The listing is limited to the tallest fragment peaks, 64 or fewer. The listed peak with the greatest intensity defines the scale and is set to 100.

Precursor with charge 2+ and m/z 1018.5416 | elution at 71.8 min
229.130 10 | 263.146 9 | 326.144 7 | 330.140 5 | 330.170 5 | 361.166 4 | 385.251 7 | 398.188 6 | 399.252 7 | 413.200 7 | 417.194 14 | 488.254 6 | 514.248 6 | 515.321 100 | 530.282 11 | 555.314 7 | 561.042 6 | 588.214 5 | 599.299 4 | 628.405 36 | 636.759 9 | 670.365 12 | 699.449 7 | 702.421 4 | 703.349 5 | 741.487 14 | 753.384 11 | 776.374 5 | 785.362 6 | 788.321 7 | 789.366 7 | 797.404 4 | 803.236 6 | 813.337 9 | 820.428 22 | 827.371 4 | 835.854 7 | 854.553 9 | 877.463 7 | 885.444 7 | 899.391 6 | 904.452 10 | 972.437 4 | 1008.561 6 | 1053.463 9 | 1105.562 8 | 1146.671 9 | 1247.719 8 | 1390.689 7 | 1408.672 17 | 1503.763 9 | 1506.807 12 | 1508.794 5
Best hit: TDSLLDGSTYELIIPSLAK (90%)
Error: -1.9 ppm
Intensity explained: 47%
Cleavages seen: 8 of 18
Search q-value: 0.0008
Order not shown by the fragments: T1-L4, D6-S8, E11-L12, P15-K19
Annotated peaks: 515.321 y5 | 628.405 y6 | 1408.672 b13 | 417.194 b4 | 741.487 y7 | 1506.807 y14 | 530.282 b5 | 1053.463 b10 | 1146.671 y10 | 1503.763 b14-H2O | 1247.719 y11 | 789.366 b8 | 1390.689 b13-H2O

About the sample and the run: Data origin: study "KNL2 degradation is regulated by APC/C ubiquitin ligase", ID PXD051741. Sample: Arabidopsis thaliana. The study asks how the kinetochore protein KNL2 is degraded in Arabidopsis and tests the role of the APC/C ubiquitin ligase. Tagged KNL2 was affinity-purified from Arabidopsis suspension cells, and the co-purified proteins were identified by gel-based LC-MS/MS to find interaction partners, including ubiquitin-pathway proteins. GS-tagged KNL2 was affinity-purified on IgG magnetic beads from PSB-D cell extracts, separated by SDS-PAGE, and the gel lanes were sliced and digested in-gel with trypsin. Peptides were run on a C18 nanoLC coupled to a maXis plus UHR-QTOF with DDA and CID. Sample conditions: extract: IgG bead affinity purification, in-gel tryptic digest. The enzyme used for digestion was trypsin. Measurements were performed with maXis as the instrument.